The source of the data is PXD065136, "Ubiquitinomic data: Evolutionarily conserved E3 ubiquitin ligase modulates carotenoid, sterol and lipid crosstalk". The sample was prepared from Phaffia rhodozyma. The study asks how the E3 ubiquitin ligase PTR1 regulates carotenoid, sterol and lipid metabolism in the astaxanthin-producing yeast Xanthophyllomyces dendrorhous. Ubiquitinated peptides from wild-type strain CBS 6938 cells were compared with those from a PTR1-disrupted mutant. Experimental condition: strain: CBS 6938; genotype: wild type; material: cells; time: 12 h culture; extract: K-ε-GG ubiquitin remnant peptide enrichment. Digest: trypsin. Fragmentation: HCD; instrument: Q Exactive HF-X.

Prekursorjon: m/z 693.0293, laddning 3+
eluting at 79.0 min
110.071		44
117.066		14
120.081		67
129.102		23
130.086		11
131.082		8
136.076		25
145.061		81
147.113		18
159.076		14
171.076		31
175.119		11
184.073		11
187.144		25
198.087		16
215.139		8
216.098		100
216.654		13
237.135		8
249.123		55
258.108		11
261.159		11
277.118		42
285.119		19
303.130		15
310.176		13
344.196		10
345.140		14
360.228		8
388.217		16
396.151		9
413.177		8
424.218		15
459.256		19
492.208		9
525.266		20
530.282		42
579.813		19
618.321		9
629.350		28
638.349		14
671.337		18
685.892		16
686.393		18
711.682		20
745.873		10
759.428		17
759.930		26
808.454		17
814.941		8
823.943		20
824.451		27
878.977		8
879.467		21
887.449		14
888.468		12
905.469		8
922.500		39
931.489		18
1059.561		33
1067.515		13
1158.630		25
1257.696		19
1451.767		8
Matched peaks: 147.113 is y1 | 310.176 is y2 | 424.218 is y3 | 525.266 is y4 | 638.349 is y5 | 808.454 is y7 | 922.500 is y8 | 1059.561 is y9 | 530.282 is y9 2+ | 1158.630 is y10 | 579.813 is y10 2+ | 1257.696 is y11 | 629.350 is y11 2+ | 685.892 is y12 2+ | 759.428 is y13 2+ | 823.943 is y14 2+ | 931.489 is y16 2+ | 145.061 is b2 | 216.098 is b3 | 303.130 is b4 | 129.102 is y1-H2O | 130.086 is y1-NH3 | 905.469 is y8-NH3 | 814.941 is y14-H2O 2+ | 878.977 is y15-H2O 2+ | 879.467 is y15-NH3 2+ | 198.087 is b3-H2O | 285.119 is b4-H2O | 413.177 is b5-H2O | 117.066 is a2 | 131.082 is internal AS-CO | 159.076 is internal AS | 187.144 is internal IT-CO | 215.139 is internal IT | 237.135 is internal VH | 249.123 is internal EF-CO | 258.108 is internal QE | 261.159 is internal FI | 277.118 is internal EF | 345.140 is internal SQE | 360.228 is internal FIV | 492.208 is internal SQEF | 110.071 is imm(H) | 120.081 is imm(F) | 136.076 is imm(Y) | 686.393 is y12 2+ 13C | 759.930 is y13 2+ 13C | 824.451 is y14 2+ 13C
Likeliest peptide: SGASQEFIVVHNGIITNYK
Reliability: very high
Modified residues: none | Molecular formula: C93H145N25O29 | Theoretical neutral mass: 2076.0640 Da | Error: +1.0 ppm | Matched intensity: 83% | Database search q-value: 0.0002 | Source protein: glutamine--fructose-6-phosphate transaminase (isomerizing) (A0A0F7SME7) | Protein positions: 103-121 | Taxon: Phaffia rhodozyma | Observed mass: 2076.066 Da | Order not fixed by the main ion series: S1-G2, G13-I14